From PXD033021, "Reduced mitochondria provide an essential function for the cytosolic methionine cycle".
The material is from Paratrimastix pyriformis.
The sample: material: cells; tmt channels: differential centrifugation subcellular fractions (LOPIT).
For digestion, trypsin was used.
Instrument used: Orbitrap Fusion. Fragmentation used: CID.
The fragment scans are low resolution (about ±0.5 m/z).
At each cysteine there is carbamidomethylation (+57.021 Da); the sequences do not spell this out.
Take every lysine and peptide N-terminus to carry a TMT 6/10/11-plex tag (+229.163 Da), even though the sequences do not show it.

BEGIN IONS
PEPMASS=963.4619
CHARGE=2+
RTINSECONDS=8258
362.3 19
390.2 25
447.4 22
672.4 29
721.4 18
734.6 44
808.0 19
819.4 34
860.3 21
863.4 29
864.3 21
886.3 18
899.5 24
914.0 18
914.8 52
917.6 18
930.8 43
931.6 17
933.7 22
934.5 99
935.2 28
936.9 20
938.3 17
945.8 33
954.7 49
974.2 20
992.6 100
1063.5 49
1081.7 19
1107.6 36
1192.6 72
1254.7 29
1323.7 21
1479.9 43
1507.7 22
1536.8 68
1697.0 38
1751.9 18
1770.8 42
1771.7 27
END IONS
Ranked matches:
1. CGPQFDQ[+0.9840]EMLAMLR (very high)
PTMs: deamidation on Q7
Elemental formula: C79[13C]4H133N20[15N]O25S3
Mass error: +2.3 ppm
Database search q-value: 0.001
Observed mass: 1924.909 Da
Stretches of unproven order: P3-Q4, L10-A11, M12-L13
Fragment assignments:
362.3,a1
390.2,b1
447.4,b2
672.4,b4
734.6,y6
819.4,b5
863.4,y7
917.6,b6-NH3
934.5,b6
954.7,precursor-H2O++
992.6,y8
1063.5,b7
1107.6,y9
1192.6,b8
1254.7,y10
1323.7,b9
1479.9,y12
1507.7,b11
1536.8,y13
1751.9,b13